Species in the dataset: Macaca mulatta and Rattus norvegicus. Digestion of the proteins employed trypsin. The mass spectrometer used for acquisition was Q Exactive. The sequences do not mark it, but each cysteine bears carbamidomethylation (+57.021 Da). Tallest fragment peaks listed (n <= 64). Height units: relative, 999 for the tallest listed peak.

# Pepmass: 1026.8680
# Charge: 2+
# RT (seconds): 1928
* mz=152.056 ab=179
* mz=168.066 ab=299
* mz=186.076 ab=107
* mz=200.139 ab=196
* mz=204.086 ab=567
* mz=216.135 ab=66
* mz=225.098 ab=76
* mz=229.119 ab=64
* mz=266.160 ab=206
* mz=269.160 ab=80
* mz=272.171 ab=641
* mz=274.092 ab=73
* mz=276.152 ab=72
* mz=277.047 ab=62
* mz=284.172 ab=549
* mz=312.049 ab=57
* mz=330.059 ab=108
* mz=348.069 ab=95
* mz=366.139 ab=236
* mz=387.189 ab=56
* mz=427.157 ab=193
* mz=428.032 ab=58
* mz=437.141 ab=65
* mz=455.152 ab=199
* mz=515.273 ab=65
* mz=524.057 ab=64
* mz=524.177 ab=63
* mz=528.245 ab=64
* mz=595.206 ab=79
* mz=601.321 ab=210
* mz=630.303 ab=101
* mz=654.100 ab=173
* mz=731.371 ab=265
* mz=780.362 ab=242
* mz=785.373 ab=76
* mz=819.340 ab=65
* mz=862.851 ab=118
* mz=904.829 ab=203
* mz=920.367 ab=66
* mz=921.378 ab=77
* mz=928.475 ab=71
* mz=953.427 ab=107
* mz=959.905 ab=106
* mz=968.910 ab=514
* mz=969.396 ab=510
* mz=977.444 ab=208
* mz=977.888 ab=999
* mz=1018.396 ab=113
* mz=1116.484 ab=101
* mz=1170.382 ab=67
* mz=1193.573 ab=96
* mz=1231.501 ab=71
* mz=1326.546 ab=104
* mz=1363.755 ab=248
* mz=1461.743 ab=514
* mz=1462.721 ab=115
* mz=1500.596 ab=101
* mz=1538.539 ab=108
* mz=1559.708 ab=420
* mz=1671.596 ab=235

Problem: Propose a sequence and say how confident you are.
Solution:
  DDSHS[Phospho]AEDSEDEKEDHK (almost certain, 99%)

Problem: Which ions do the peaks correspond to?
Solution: y2 at 284.172 | y4 at 528.245 | y6 at 785.373 | y9 at 1116.484 | y10 at 1231.501 | b4 at 455.152 | y2-18 at 266.160 | y13-98 at 1500.596 | y14-98^2+ at 819.340 | y15-98^2+ at 862.851 | y16-98^2+ at 920.367 | b4-18 at 437.141 | b5-98 at 524.177 | b6-98 at 595.206 | b11-98 at 1170.382 | b15-98 at 1671.596 | b16-98^2+ at 904.829 | a4 at 427.157 | p-98^2+ at 977.888 | EKE internal at 387.189

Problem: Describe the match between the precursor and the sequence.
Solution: A theoretical m/z of 1026.8687 puts the error at -0.7 ppm.

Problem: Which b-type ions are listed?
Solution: b4.

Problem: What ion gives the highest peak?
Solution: m/z 977.888 is assigned as p-98^2+, that is, the whole peptide after loss of phosphoric acid.

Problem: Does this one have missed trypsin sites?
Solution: No cut occurred after K13, so the count is 1.